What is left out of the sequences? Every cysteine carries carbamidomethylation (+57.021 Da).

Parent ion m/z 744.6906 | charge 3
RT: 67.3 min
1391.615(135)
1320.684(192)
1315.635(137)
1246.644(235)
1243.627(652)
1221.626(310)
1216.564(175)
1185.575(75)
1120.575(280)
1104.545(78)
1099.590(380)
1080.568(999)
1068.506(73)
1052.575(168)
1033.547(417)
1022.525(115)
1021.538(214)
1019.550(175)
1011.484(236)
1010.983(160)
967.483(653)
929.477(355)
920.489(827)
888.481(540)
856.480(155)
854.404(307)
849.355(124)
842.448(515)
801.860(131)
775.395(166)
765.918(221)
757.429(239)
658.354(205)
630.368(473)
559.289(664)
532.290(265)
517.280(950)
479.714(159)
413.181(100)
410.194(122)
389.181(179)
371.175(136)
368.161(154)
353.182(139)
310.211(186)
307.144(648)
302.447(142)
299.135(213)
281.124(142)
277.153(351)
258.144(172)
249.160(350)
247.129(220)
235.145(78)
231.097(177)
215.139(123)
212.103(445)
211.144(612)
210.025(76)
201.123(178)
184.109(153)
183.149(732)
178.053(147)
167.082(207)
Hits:
  PNSVQCYHFGLSPDLPICK | very high, 99%
PTMs: only the fixed ones | Molecular formula: C99H150N26O29S2 | Theoretical neutral mass: 2231.0503 Da | Error: -0.2 ppm | Cleavages seen: 10 of 18 | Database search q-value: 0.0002 | Protein match: Complement factor H (CFH, P08603) | Precursor neutral mass: 2231.050 Da | Residues whose order the peaks leave open: P1-N2, V4-Y7, G10-L11, P13-D14, P16-I17, C18-K19
Matched peaks: 184.109 (a2); 212.103 (b2); 258.144 (int. GLS); 281.124 (b3-H2O); 299.135 (b3); 307.144 (y2); 371.175 (int. PIC); 517.280 (y4); 630.368 (y5); 801.860 (b14²⁺); 842.448 (y7); 849.355 (b7); 929.477 (y8); 967.483 (y16²⁺); 1010.983 (y17²⁺); 1011.484 (y17²⁺ isotope); 1099.590 (y10); 1246.644 (y11)

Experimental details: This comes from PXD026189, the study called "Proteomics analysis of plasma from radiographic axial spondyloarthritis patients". This one is from Homo sapiens. Experimental condition: material: depleted plasma; treatment: adalimumab; clinical group: axial spondyloarthritis, non-responder. Protease: trypsin. Mass spectrometer used: Q Exactive HF.